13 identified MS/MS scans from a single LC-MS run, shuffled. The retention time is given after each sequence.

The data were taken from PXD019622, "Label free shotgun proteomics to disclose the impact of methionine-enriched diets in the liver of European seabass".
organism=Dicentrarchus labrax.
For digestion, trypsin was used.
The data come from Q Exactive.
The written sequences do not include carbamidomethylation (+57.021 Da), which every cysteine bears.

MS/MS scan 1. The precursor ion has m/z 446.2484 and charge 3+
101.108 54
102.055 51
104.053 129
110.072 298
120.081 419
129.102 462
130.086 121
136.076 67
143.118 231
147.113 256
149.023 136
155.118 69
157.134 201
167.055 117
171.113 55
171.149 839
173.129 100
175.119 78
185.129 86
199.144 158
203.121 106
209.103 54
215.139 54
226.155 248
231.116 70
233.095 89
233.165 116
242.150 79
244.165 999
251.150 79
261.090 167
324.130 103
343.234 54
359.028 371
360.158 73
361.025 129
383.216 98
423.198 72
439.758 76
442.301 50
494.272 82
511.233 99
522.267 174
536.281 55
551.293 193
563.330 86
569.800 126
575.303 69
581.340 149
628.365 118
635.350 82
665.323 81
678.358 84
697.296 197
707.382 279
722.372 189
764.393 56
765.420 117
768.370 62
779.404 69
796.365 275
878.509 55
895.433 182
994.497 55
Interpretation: VVMELHADVVPK
Chance of being right: 0.99
Fragment ions:
- 147.113: y1
- 244.165: y2
- 343.234: y3
- 442.301: y4
- 628.365: y6
- 765.420: y7
- 383.216: y7^2
- 878.509: y8
- 439.758: y8^2
- 569.800: y10^2
- 199.144: b2
- 895.433: b8
- 994.497: b9
- 129.102: y1-H2O
- 130.086: y1-NH3
- 226.155: y2-H2O
- 171.149: a2
- 324.130: int HAD
- 360.158: int VME
- 423.198: int HADV
- 511.233: int MELH
- 101.108: imm K
- 102.055: imm E
- 104.053: imm M
- 110.072: imm H
Retention time: 60.3 min

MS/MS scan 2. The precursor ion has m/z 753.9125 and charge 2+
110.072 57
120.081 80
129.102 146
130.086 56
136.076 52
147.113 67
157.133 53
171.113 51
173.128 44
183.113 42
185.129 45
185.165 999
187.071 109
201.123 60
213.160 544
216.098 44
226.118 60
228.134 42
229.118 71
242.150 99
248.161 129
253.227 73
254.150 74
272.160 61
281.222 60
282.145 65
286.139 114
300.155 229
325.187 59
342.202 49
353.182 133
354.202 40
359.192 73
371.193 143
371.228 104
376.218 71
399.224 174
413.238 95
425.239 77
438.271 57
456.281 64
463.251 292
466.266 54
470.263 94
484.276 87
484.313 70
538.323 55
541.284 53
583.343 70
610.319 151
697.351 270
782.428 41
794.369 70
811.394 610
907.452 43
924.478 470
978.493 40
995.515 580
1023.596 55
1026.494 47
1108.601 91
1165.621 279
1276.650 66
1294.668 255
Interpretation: IVEGLAINSFSQTK
Chance of being right: 0.99
Fragment ions:
- 147.113: y1
- 248.161: y2
- 376.218: y3
- 463.251: y4
- 610.319: y5
- 697.351: y6
- 811.394: y7
- 924.478: y8
- 995.515: y9
- 1108.601: y10
- 1165.621: y11
- 1294.668: y12
- 213.160: b2
- 342.202: b3
- 399.224: b4
- 583.343: b6
- 129.102: y1-H2O
- 130.086: y1-NH3
- 359.192: y3-NH3
- 794.369: y7-NH3
- 907.452: y8-NH3
- 978.493: y9-NH3
- 1276.650: y12-H2O
- 185.165: a2
- 371.228: a4
- 157.133: int LA-CO
- 171.113: int GL
- 185.129: int LA
- 187.071: int EG
- 201.123: int VE-CO
- 216.098: int SQ
- 228.134: int IN
- 229.118: int VE
- 242.150: int GLA
- 282.145: int EGL-H2O
- 286.139: int VEG
- 300.155: int EGL
- 371.193: int EGLA
- 120.081: imm F
Retention time: 84.1 min

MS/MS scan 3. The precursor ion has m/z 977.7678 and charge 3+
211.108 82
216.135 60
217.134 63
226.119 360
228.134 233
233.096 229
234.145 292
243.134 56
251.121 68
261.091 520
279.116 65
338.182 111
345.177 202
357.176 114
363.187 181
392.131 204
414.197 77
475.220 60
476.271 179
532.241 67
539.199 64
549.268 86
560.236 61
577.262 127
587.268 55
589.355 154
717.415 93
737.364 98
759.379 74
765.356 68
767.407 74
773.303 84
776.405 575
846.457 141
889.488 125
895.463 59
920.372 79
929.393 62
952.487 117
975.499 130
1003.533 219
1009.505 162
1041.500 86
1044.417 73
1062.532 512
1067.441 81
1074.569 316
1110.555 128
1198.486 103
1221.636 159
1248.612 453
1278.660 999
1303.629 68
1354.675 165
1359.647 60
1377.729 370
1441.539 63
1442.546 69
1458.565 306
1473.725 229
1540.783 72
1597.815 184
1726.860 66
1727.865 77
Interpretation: MEMFFKDDANNDPQWSEEQLLESK
Chance of being right: 0.99
Fragment ions:
- 234.145: y2
- 363.187: y3
- 476.271: y4
- 589.355: y5
- 717.415: y6
- 846.457: y7
- 975.499: y8
- 1062.532: y9
- 1248.612: y10
- 1473.725: y12
- 737.364: y12^2
- 261.091: b2
- 392.131: b3
- 539.199: b4
- 929.393: b7
- 1044.417: b8
- 1458.565: b12
- 216.135: y2-H2O
- 345.177: y3-H2O
- 1359.647: y11-NH3
- 1441.539: b12-NH3
- 233.096: a2
- 226.119: int PQ
- 243.134: int LE
- 251.121: int MF-CO
- 279.116: int MF
- 1442.546: b12-NH3 iso1
Retention time: 115.4 min

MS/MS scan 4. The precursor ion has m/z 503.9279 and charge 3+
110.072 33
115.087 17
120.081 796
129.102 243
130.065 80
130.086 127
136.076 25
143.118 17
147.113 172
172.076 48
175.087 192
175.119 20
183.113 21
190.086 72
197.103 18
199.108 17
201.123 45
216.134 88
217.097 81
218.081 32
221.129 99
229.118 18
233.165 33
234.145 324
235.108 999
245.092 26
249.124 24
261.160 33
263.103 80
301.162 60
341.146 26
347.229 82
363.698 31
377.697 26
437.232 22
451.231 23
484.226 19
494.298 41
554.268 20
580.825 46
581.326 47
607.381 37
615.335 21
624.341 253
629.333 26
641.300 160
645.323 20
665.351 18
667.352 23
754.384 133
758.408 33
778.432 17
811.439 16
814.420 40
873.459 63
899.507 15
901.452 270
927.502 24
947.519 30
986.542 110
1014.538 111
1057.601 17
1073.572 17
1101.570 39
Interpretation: DFSGRPQDLFISK
Chance of being right: 0.99
Fragment ions:
- 147.113: y1
- 234.145: y2
- 347.229: y3
- 494.298: y4
- 607.381: y5
- 947.519: y8
- 580.825: y10^2
- 624.341: y11^2
- 263.103: b2
- 129.102: y1-H2O
- 130.086: y1-NH3
- 216.134: y2-H2O
- 615.335: y11-H2O^2
- 245.092: b2-H2O
- 235.108: a2
- 183.113: int IS-H2O
- 201.123: int IS
- 229.118: int DL
- 233.165: int LF-CO
- 261.160: int LF
- 301.162: int SGR
- 341.146: int PQD
- 120.081: imm F
- 581.326: y10^2 iso1
Retention time: 83.2 min

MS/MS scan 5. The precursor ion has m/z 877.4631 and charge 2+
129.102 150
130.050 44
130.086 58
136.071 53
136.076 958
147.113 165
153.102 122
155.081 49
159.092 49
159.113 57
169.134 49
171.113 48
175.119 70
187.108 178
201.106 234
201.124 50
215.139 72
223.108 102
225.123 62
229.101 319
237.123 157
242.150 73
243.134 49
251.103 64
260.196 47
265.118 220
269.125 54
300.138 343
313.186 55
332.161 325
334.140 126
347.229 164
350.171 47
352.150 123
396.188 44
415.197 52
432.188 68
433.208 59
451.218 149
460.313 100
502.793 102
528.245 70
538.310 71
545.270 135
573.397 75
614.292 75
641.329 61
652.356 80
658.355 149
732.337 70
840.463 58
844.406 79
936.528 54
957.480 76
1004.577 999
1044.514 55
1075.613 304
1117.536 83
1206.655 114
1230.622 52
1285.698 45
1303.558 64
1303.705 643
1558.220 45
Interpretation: VSYTPMAPGNYLISIK
Chance of being right: 0.99
Fragment ions:
- 147.113: y1
- 260.196: y2
- 347.229: y3
- 460.313: y4
- 573.397: y5
- 1004.577: y9
- 502.793: y9^2
- 1075.613: y10
- 538.310: y10^2
- 1206.655: y11
- 1303.705: y12
- 652.356: y12^2
- 187.108: b2
- 350.171: b3
- 451.218: b4
- 129.102: y1-H2O
- 130.086: y1-NH3
- 1285.698: y12-H2O
- 332.161: b3-H2O
- 433.208: b4-H2O
- 732.337: b7-H2O
- 159.113: a2
- 155.081: int PG
- 201.106: int PM-CO
- 201.124: int IS
- 223.108: int SY-CO
- 229.101: int PM
- 237.123: int YT-CO
- 251.103: int SY
- 265.118: int YT
- 269.125: int PGN
- 300.138: int PMA
- 334.140: int SYT-H2O
- 352.150: int SYT
- 432.188: int PGNY
- 545.270: int PGNYL
- 658.355: int PGNYLI
- 136.076: imm Y
Retention time: 113.9 min

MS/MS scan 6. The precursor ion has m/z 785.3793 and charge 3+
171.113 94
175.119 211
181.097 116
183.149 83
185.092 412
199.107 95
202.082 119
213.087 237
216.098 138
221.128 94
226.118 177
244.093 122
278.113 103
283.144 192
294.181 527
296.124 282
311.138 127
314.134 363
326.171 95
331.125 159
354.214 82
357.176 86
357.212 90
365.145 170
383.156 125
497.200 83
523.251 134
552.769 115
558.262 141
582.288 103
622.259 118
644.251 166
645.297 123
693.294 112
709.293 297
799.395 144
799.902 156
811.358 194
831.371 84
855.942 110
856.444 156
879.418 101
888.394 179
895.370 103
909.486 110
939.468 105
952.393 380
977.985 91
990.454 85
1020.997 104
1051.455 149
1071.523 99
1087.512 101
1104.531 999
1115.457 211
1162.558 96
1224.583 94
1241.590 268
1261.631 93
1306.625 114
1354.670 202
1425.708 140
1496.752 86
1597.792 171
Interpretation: DPTSNEITAAIHPQLQDNDFK
Chance of being right: 0.99
Fragment ions:
- 294.181: y2
- 523.251: y4
- 879.418: y7
- 1104.531: y9
- 552.769: y9^2
- 1241.590: y10
- 1354.670: y11
- 1425.708: y12
- 1496.752: y13
- 1597.792: y14
- 799.395: y14^2
- 855.942: y15^2
- 1020.997: y18^2
- 1071.523: y19^2
- 213.087: b2
- 314.134: b3
- 644.251: b6
- 990.454: y8-NH3
- 1087.512: y9-NH3
- 296.124: b3-H2O
- 383.156: b4-H2O
- 497.200: b5-H2O
- 185.092: a2
- 171.113: int PT-CO
- 181.097: int PT-H2O
- 199.107: int PT
- 202.082: int SN
- 216.098: int NE-CO
- 226.118: int PQ
- 244.093: int NE
- 331.125: int SNE
- 357.176: int NEI
- 357.212: int ITAA
- 582.288: int PQLQD
- 799.902: y14^2 iso1
- 856.444: y15^2 iso1
Retention time: 93.5 min

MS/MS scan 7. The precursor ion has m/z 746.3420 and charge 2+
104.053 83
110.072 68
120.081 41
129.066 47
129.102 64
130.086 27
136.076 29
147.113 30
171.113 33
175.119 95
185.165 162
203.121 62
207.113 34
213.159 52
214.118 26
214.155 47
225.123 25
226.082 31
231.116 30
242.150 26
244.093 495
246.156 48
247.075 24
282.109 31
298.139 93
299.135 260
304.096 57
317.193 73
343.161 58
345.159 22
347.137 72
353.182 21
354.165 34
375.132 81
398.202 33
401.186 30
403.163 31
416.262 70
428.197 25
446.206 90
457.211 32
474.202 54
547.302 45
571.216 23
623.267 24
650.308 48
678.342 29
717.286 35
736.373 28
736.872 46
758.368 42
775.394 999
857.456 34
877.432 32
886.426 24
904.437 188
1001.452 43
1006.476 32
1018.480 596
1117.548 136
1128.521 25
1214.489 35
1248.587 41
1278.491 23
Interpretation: AGDMVNEPMMVAAR
Chance of being right: 0.99
Fragment ions:
- 175.119: y1
- 246.156: y2
- 317.193: y3
- 416.262: y4
- 547.302: y5
- 678.342: y6
- 775.394: y7
- 904.437: y8
- 1018.480: y9
- 1117.548: y10
- 1248.587: y11
- 129.066: b2
- 244.093: b3
- 375.132: b4
- 474.202: b5
- 717.286: b7
- 758.368: y7-NH3
- 886.426: y8-H2O
- 1001.452: y9-NH3
- 226.082: b3-H2O
- 571.216: b6-NH3
- 347.137: a4
- 446.206: a5
- 171.113: int VA
- 203.121: int MV-CO
- 214.118: int VN
- 231.116: int MV
- 242.150: int VAA
- 247.075: int DM
- 304.096: int GDM
- 343.161: int VNE
- 345.159: int MVN
- 403.163: int GDMV
- 104.053: imm M
Retention time: 70.8 min

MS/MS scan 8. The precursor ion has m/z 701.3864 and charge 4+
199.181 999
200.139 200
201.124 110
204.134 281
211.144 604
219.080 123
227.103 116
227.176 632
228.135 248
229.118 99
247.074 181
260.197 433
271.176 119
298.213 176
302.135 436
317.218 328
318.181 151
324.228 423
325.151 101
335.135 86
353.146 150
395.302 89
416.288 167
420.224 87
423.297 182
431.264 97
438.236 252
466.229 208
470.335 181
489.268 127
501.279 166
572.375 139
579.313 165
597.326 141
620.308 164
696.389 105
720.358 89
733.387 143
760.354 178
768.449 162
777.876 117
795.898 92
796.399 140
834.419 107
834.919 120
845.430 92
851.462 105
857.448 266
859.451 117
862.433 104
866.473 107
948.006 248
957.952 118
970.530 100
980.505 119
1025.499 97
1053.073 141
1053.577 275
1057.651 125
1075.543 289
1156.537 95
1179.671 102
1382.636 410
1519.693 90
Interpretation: ILAVGAKPIIGHLHPEMYEIMNDIK
Chance of being right: 0.90
Fragment ions:
- 260.197: y2
- 489.268: y4
- 620.308: y5
- 733.387: y6
- 862.433: y7
- 1025.499: y8
- 1156.537: y9
- 1382.636: y11
- 1519.693: y12
- 760.354: y12^2
- 1075.543: y18^2
- 859.451: y23^3
- 227.176: b2
- 298.213: b3
- 199.181: a2
- 228.135: int AVG
- 324.228: int PII
Further peaks fit a co-eluting peptide: SVDMLSDMLQEHDEPILK/3 at m/z 700.67, with b3 302.135, y4 470.335, y7 851.462, y8 980.505
Retention time: 118.2 min

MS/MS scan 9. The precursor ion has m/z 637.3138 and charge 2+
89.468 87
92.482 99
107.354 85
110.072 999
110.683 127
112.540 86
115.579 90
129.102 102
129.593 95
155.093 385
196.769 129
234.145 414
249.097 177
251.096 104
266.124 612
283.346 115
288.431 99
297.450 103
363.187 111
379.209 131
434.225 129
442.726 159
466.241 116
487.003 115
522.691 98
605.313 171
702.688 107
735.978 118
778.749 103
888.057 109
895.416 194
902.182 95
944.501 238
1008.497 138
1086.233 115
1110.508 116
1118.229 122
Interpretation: HQISM(+15.99)QVAESK
Chance of being right: 0.99
Fragment ions:
- 234.145: y2
- 363.187: y3
- 434.225: y4
- 895.416: y8
- 1008.497: y9
- 266.124: b2
- 379.209: b3
- 466.241: b4
- 129.102: y1-H2O
- 944.501: y9-CH4SO
- 249.097: b2-NH3
- 605.313: prec-CH4SO^2
- 110.072: imm H
Retention time: 20.7 min

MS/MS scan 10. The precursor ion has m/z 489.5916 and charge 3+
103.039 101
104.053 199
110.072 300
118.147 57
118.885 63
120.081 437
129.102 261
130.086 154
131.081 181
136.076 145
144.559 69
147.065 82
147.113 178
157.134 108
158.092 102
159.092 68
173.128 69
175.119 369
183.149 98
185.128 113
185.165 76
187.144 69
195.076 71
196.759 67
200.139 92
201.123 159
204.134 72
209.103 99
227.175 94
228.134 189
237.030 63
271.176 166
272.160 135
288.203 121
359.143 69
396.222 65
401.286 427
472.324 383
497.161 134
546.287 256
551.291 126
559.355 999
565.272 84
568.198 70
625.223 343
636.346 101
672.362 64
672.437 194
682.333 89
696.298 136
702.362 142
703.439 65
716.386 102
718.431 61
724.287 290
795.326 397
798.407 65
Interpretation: DDEHAGVALSALIR
Chance of being right: 0.99
Fragment ions:
- 175.119: y1
- 288.203: y2
- 401.286: y3
- 472.324: y4
- 559.355: y5
- 672.437: y6
- 497.161: b4
- 568.198: b5
- 625.223: b6
- 724.287: b7
- 795.326: b8
- 158.092: y1-NH3
- 271.176: y2-NH3
- 696.298: a7
- 157.134: int AL-CO
- 173.128: int LS-CO
- 185.128: int AL
- 201.123: int LS
- 209.103: int HA
- 227.175: int LI
- 228.134: int AGV
- 272.160: int ALS
- 110.072: imm H
Retention time: 90.3 min

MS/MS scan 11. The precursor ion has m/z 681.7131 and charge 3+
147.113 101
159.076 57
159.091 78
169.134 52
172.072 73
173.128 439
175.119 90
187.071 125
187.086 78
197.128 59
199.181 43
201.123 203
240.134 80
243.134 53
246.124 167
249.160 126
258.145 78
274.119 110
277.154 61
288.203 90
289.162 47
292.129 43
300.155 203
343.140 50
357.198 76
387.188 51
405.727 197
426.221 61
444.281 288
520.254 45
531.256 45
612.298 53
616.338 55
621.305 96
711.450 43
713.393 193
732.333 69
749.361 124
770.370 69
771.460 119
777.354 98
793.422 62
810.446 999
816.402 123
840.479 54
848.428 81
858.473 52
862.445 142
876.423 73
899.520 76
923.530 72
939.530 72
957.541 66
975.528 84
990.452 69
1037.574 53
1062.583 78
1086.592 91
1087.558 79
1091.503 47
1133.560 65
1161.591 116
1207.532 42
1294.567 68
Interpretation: EYKQPVLVYIPPQAELR
Chance of being right: 0.98
Fragment ions:
- 175.119: y1
- 288.203: y2
- 616.338: y5
- 713.393: y6
- 357.198: y6^2
- 810.446: y7
- 405.727: y7^2
- 923.530: y8
- 1086.592: y9
- 858.473: b7
- 957.541: b8
- 793.422: y7-NH3
- 531.256: b4-H2O
- 939.530: b8-H2O
Further peaks fit a co-eluting peptide: SLGELIQTMNGAK/2 at m/z 681.36, with y1 147.113, b2 201.123, b3 258.145, b4 387.188, y5 520.254, y6 621.305, y7 749.361, y8 862.445, y9 975.528, y11 1161.591
Retention time: 95.9 min

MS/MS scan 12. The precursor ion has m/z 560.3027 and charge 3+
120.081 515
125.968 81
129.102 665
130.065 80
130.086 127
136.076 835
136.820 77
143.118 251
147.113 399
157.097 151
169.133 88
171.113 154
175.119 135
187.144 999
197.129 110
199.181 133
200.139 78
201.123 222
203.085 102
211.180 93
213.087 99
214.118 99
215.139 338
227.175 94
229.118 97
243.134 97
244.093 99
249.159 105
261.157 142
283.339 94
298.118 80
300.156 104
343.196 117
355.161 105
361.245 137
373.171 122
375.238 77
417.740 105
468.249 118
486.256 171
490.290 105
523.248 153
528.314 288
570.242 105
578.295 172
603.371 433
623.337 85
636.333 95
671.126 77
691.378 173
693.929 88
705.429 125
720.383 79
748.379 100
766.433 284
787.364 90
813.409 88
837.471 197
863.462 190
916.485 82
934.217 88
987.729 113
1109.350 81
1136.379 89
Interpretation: LGLSDINEAYIETLK
Chance of being right: 0.99
Fragment ions:
- 147.113: y1
- 361.245: y3
- 490.290: y4
- 603.371: y5
- 766.433: y6
- 837.471: y7
- 171.113: b2
- 486.256: b5
- 129.102: y1-H2O
- 130.086: y1-NH3
- 468.249: b5-H2O
- 143.118: a2
- 373.171: int GLSD
- 136.076: imm Y
Retention time: 125.8 min

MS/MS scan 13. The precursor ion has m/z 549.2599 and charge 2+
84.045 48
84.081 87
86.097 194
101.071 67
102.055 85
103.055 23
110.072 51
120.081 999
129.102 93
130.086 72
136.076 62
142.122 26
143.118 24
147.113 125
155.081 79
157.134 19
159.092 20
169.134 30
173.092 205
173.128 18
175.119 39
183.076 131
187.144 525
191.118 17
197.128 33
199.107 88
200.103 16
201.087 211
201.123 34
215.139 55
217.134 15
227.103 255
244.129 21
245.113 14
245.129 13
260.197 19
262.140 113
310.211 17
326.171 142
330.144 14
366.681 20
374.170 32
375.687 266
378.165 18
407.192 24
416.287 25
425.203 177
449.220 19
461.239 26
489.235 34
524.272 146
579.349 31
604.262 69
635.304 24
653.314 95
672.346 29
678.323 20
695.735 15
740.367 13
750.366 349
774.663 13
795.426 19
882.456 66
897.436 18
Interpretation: EAFPEVYDK
Chance of being right: 0.99
Fragment ions:
- 147.113: y1
- 262.140: y2
- 425.203: y3
- 524.272: y4
- 653.314: y5
- 750.366: y6
- 375.687: y6^2
- 897.436: y7
- 449.220: y7^2
- 201.087: b2
- 129.102: y1-H2O
- 130.086: y1-NH3
- 244.129: y2-H2O
- 245.113: y2-NH3
- 407.192: y3-H2O
- 635.304: y5-H2O
- 366.681: y6-H2O^2
- 183.076: b2-H2O
- 330.144: b3-H2O
- 102.055: a1
- 173.092: a2
- 199.107: int PE-CO
- 217.134: int FP-CO
- 227.103: int PE
- 245.129: int FP
- 326.171: int PEV
- 374.170: int FPE
- 378.165: int VYD
- 489.235: int PEVY
- 604.262: int PEVYD
- 84.045: imm E-H2O
- 84.081: imm K-NH3
- 120.081: imm F
- 136.076: imm Y
Further peaks fit a co-eluting peptide: TISTDYGVLK/2 at m/z 548.80, with b2 215.139, y2 260.197, y4 416.287, y5 579.349, y7 795.426, y8 882.456
Retention time: 58.7 min